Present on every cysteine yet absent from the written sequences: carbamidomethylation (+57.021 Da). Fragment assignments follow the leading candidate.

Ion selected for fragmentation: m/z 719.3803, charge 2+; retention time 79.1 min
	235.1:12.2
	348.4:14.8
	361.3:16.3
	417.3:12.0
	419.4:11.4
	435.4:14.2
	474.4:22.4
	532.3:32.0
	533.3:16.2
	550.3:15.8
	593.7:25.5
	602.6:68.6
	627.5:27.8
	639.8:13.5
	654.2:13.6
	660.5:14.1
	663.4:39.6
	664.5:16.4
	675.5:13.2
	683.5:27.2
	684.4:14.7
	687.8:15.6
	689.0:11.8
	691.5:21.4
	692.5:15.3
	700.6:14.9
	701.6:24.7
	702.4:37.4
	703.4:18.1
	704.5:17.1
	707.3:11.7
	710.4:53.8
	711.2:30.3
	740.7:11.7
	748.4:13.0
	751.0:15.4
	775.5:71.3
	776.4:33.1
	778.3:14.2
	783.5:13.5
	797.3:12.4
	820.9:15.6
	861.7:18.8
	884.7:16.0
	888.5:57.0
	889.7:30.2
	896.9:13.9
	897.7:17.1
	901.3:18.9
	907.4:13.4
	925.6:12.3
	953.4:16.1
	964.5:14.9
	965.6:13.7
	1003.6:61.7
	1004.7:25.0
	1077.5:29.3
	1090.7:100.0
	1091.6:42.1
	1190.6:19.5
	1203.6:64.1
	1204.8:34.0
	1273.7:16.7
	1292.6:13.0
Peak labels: {"235.1": "b2", "361.3": "y3", "417.3": "b4-H2O", "435.4": "b4", "474.4": "y4", "532.3": "b5-H2O", "550.3": "b5", "602.6": "y11^2", "660.5": "y6", "663.4": "b6", "664.5": "b6+i", "710.4": "parent-H2O^2", "775.5": "y7", "776.4": "y7+i", "778.3": "b7", "888.5": "y8", "964.5": "b9", "1003.6": "y9", "1004.7": "y9+i", "1077.5": "b10", "1090.7": "y10", "1091.6": "y10+i", "1190.6": "b11", "1203.6": "y11", "1204.8": "y11+i", "1273.7": "b12-H2O"}
Likeliest peptide: SFLSDIDDALLTK - 99%
Theoretical neutral mass: 1436.7399 Da
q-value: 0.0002
Protein match: Arf-GAP with Rho-GAP domain, ANK repeat and PH domain-containing protein 2 (Arap2, Q8BZ05)
Residues: 1189-1201

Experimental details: The biological source of the sample is Mus musculus. Experimental condition: run type: fraction series; material: brain; extract: whole proteome, in-gel tryptic digest; fraction: 3. The protease here was trypsin. The measurements used LTQ Orbitrap as the mass spectrometer and CID for fragmentation. Expect fragment mass errors of up to 0.5 m/z.